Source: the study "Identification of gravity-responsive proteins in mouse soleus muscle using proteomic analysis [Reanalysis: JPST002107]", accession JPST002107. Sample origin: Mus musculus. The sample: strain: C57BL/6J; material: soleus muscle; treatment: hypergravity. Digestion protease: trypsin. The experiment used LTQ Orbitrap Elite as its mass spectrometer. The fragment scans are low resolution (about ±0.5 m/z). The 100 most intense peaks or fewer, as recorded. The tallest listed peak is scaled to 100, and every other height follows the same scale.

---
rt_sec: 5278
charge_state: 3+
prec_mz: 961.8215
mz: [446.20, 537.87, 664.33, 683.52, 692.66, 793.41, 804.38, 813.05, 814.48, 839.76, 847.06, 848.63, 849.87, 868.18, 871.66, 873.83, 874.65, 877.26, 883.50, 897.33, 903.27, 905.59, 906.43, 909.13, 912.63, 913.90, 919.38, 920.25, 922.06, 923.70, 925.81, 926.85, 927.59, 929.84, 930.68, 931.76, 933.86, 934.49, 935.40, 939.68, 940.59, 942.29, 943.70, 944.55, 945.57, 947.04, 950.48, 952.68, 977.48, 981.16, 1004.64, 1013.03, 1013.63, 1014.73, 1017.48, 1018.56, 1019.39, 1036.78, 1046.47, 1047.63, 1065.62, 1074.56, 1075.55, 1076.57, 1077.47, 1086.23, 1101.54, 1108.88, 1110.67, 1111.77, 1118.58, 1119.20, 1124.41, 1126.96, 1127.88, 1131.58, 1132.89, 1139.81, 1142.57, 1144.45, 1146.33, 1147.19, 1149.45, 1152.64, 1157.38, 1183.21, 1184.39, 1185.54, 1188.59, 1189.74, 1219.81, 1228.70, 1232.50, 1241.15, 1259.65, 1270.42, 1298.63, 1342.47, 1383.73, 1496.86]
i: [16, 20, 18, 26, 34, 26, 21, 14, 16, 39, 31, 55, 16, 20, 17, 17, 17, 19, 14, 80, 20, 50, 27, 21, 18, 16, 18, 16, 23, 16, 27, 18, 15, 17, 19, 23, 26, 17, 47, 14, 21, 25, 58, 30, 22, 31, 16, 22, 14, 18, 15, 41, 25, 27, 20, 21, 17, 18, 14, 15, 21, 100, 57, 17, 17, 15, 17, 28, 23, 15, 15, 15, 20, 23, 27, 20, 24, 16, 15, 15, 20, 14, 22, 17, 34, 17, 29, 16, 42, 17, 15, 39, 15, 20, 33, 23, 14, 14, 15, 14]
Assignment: unassigned